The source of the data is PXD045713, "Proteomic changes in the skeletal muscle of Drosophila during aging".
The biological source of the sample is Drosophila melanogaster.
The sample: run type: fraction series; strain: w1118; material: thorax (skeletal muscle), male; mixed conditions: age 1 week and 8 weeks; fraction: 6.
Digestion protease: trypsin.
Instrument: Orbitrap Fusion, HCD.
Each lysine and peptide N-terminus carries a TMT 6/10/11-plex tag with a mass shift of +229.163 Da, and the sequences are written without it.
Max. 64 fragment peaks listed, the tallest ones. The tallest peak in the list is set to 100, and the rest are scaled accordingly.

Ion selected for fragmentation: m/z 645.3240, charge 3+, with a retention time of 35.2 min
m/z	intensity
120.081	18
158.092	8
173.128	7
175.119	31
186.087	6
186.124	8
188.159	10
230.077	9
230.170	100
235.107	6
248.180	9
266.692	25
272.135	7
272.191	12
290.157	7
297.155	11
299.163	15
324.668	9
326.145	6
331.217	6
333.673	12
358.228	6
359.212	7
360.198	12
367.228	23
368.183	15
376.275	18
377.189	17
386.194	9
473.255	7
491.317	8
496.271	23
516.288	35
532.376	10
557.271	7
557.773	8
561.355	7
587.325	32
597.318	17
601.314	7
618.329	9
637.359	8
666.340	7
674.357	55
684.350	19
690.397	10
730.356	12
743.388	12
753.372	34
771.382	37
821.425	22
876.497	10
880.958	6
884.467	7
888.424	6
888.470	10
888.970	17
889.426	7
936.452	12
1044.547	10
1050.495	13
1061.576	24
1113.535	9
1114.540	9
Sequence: HETSSINDFSAGVANR (very high, 99%)
Formula: C78[13C]4H129N24[15N]O29; Monoisotopic mass: 1932.9493 Da; Error: +0.5 ppm; Share of listed intensity explained: 67%; Bond coverage: 13 of 15; Precursor neutral mass: 1932.950 Da; Residues the ladder does not order: G12-V13, A14-N15
Peak assignments: y1 175.12 | y3 360.20 | y5 516.29 | y6 587.33 | y7 674.36 | y8 821.43 | y9 936.45 | y10 1050.50 | b1 367.23 | b2 496.27 | b3 597.32 | b3^2+ 299.16 | b4 684.35 | b5 771.38 | b5^2+ 386.19 | b6 884.47 | b8 1113.54 | b8^2+ 557.27 | y1-17 158.09 | y2-17 272.14 | b3-18^2+ 290.16 | b4-18 666.34 | b4-18^2+ 333.67 | b5-18 753.37 | b5-18^2+ 377.19 | a5 743.39 | int. AN 186.09 | int. ND 230.08 | int. FS 235.11 | F immonium 120.08 | tag ion 230.17 | b8^2+ isotope 557.77 | b8 isotope 1114.54